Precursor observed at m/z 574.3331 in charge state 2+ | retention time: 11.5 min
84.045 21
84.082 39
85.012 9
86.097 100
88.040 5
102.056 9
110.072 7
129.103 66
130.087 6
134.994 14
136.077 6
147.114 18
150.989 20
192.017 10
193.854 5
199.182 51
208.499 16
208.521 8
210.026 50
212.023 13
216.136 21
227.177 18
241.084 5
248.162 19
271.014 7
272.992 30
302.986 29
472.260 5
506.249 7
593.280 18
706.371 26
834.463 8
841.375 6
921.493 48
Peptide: ILSKLSEETK
Assignment confidence: 0.99
Chemical formula: C50H90N12O18
Monoisotopic mass: 1146.6496 Da
Precursor error: +1.8 ppm
Share of listed intensity explained: 66%
Bonds covered: 7 of 9
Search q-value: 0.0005
Protein: E3 UFM1-protein ligase 1 (UFL1, O94874)
Residues: 611-620
Taxon: Homo sapiens
Order not shown by the fragments: none
Fragment ions:
84.045 21 E-H2O immonium
84.082 39 K-NH3 immonium
85.012 9 ?
86.097 100 L/I immonium
88.040 5 ?
102.056 9 E immonium
110.072 7 ?
129.103 66 y1-H2O
130.087 6 y1-NH3
134.994 14 ?
136.077 6 ?
147.114 18 y1
150.989 20 ?
192.017 10 ?
193.854 5 ?
199.182 51 a2
208.499 16 ?
208.521 8 ?
210.026 50 ?
212.023 13 ?
216.136 21 int SK
227.177 18 b2
241.084 5 ?
248.162 19 y2
271.014 7 ?
272.992 30 ?
302.986 29 ?
472.260 5 ?
506.249 7 y4
593.280 18 y5
706.371 26 y6
834.463 8 y7
841.375 6 ?
921.493 48 y8

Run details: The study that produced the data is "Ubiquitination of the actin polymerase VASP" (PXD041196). Derived from Homo sapiens. The study maps ubiquitination sites on the actin polymerase VASP. Myc-tagged human VASP was expressed in HEK293 cells treated with the proteasome inhibitor MG-132, immunoprecipitated, gel-purified and digested with ArgC or trypsin to identify ubiquitinated lysines. Myc-VASP immunoprecipitated from HEK293 cells, SDS-PAGE band excised, reduced, alkylated, in-gel digested with ArgC or trypsin, C18 desalted; Easy nLC 1200 with PepMap C18, 45 min gradient, Q Exactive HF DDA top15 HCD. Conditions of this sample: strain: HEK293; material: immunoprecipitated Myc-VASP gel band; genotype: overexpression of Myc-tagged human VASP; treatment: MG-132; dose: 10 µM; time: 1 h; extract: Myc immunoprecipitation. The protease used was trypsin. Fragmentation by HCD; spectra measured on Q Exactive HF.